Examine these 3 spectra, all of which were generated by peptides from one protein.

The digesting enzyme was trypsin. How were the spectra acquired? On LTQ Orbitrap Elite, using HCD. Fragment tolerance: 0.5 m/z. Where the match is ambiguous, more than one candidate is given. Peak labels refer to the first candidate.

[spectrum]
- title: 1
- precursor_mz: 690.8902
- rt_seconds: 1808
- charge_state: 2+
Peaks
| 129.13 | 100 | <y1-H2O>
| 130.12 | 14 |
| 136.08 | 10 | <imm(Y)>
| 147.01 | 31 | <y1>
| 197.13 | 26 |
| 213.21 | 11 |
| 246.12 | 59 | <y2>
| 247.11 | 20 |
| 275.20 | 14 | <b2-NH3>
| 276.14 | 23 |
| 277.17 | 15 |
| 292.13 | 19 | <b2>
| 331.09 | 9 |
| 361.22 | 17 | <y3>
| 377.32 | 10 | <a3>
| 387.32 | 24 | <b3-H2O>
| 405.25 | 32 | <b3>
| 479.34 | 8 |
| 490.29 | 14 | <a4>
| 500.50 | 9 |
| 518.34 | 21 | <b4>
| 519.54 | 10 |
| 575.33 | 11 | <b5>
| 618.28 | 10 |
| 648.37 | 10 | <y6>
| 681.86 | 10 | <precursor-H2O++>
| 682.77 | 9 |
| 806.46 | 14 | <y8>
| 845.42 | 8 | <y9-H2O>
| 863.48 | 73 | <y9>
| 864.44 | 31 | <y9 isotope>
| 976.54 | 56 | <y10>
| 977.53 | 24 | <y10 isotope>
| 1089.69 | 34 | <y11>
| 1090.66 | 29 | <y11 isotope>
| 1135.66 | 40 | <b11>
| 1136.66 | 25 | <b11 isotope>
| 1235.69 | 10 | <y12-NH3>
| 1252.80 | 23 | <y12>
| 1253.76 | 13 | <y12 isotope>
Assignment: KYLLGGTSSIDVK
Confidence: 0.99
Runners-up: none found

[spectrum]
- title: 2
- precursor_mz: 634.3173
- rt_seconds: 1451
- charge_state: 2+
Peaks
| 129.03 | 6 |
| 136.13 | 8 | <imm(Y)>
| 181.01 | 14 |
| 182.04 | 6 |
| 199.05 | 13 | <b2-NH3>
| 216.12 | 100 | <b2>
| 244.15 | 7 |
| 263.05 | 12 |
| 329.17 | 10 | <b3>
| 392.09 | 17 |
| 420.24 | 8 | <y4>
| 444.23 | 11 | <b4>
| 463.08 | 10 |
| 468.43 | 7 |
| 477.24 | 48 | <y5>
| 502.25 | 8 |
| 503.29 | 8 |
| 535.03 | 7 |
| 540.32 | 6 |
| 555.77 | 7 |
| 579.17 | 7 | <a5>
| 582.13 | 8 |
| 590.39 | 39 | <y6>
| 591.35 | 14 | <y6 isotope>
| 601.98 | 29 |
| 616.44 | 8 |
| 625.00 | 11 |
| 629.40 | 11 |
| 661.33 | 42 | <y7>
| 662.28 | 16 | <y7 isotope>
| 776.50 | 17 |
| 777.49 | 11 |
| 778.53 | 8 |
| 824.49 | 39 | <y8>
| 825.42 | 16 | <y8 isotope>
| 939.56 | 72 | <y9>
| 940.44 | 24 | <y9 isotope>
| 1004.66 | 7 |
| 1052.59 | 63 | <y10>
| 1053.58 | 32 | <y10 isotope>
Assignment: SQIDYALGSTGR
Confidence: 0.99
Runners-up: none found

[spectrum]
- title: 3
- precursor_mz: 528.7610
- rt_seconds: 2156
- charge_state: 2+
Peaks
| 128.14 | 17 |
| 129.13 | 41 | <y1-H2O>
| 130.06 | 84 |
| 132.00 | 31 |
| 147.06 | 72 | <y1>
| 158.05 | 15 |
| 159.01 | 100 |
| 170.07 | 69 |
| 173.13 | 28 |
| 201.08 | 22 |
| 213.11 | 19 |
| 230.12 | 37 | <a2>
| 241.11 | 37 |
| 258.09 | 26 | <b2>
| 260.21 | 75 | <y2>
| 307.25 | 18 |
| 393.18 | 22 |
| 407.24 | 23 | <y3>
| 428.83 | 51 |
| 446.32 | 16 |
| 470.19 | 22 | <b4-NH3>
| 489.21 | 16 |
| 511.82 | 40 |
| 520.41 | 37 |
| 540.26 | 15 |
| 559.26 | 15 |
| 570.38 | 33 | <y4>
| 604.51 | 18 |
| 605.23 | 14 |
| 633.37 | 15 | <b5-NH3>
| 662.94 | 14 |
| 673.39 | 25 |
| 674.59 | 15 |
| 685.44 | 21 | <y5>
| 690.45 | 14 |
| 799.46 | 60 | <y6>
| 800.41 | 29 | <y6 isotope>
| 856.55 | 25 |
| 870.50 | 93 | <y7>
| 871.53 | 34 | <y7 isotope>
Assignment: WANDYFIK
Confidence: 0.99
Runners-up: none found

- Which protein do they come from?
  Endoglucanase G (celCCG, P37700, Ruminiclostridium cellulolyticum).

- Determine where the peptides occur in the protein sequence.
  WANDYFIK (134-141), SQIDYALGSTGR (382-393), KYLLGGTSSIDVK (681-693).

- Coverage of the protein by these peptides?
  33 of 725 residues covered (5%).